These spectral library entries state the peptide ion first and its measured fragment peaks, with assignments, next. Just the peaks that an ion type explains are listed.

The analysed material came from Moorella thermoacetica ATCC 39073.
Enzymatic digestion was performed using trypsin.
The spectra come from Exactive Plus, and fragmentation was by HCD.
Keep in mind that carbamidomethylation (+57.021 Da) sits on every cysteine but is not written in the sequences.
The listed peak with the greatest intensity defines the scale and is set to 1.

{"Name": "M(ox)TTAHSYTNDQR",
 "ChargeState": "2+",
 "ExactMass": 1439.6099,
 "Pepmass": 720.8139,
 "mz": [110.072,175.119,209.104,221.095,231.081,249.090,286.151,303.178,332.128,350.138,403.165,494.237,501.721,510.729,530.238,546.248,558.234,587.764,596.771,633.295,647.293,688.814,711.807,796.357,883.391,1020.452,1074.451,1091.488,1138.448,1192.541],
 "intensity": [0.20,0.11,0.05,0.04,0.05,0.16,0.06,1.00,0.08,0.05,0.07,0.06,0.07,0.17,0.08,0.05,0.07,0.05,0.09,0.11,0.05,0.41,0.11,0.19,0.51,0.33,0.10,0.13,0.07,0.07],
 "label": ["imm H","y1","int AH","a2","b2-H2O","b2","y2-NH3","y2","b3-H2O","b3","b4-H2O","b5-CH4SO","y8-H2O++","y8++","a5","y9++","b5","y10-H2O++","y10++","y5","y11++","precursor-CH4SO++","precursor-H2O++","y6","y7","y8","b10-CH4SO","y9","b10","y10"]}
ID confidence: 99%

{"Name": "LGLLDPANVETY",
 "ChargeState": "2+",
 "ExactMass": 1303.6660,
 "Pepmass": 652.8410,
 "mz": [102.055,136.075,143.117,171.112,182.080,265.116,283.127,284.195,382.206,399.221,511.247,512.309,777.412,794.436],
 "intensity": [0.27,1.00,0.15,0.18,0.85,0.13,0.56,0.34,0.24,0.13,0.19,0.13,0.11,0.21],
 "label": ["imm E","imm Y","a2","b2","y1","y2-H2O","y2","b3","int PANV","int GLLD","int PANVE","b5","b8-NH3","b8"]}
ID confidence: 99%

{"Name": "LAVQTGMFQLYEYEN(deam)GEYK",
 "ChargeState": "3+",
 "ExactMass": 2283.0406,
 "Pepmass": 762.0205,
 "mz": [157.133,159.076,185.128,187.071,228.133,265.118,276.133,293.112,302.098,310.175,496.239,570.329,611.265,683.352,701.364,722.291,740.305,848.433,903.367,958.479,976.488,1032.411,1089.582,1195.474,1308.556],
 "intensity": [0.32,0.14,0.39,0.19,0.17,0.34,0.33,0.39,0.18,0.50,0.66,0.15,1.00,0.20,0.37,0.22,0.44,0.18,0.84,0.15,0.38,0.67,0.16,0.58,0.19],
 "label": ["a2","int TG","b2","int GE","int VQ","int YE-CO","int FQ","int YE","int EN(deam)G","y2","y4","b6","y5","b7-H2O","b7","y6-H2O","y6","b8","y7","b9-H2O","b9","y8","b10","y9","y10"]}
ID confidence: 99%